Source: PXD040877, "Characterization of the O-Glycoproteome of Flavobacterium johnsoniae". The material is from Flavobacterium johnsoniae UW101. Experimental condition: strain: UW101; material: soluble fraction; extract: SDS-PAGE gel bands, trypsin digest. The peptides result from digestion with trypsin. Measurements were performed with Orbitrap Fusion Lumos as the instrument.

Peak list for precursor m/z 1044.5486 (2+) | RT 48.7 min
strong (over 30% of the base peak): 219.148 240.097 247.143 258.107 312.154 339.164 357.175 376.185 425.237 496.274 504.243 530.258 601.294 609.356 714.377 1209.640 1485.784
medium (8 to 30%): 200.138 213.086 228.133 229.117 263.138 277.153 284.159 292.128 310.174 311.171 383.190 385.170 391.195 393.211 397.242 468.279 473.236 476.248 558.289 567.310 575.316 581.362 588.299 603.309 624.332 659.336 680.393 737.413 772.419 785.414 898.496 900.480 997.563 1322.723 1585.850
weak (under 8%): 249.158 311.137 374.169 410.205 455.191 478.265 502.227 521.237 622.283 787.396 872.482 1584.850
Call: FVEQVYLPDVLAIAGYYK
Confidence: firm
Could also be: none
Modified residues: none; Formula: C102H150N20O27; Theoretical neutral mass: 2087.0979 Da; Mass error: -7.3 ppm; Explained intensity: 81%; Cleavages seen: 14 of 17; Protein: Nickel-dependent hydrogenase, large subunit (Fjoh_3907, A5FD05); Species: Flavobacterium johnsoniae; Observed mass: 2087.083 Da; Order taken from the database: F1-V2, P8-D9, Y17-K18
Ions assigned:
y2	310.174
y3	473.236
y4	530.258
y5	601.294
y6	714.377
y7	785.414
y8	898.496
y9	997.563
y11	1209.640
y12	1322.723
y13	1485.784
y14	1584.850
b2	247.143
b3	376.185
b4	504.243
b5	603.309
a2	219.148
a4	476.248
a5	575.316
int. QV-28	200.138
int. PD	213.086
int. QV	228.133
int. VE	229.117
int. EQ-18	240.097
int. YL-28	249.158
int. EQ	258.107
int. VY	263.138
int. YL	277.153
int. AGY	292.128
int. PDV	312.154
int. VEQ-18	339.164
int. VEQ	357.175
int. QVY	391.195
int. LPDV	425.237
int. AGYY	455.191
int. PDVLA	496.274
int. PDVLAI	609.356
y14 13C	1585.850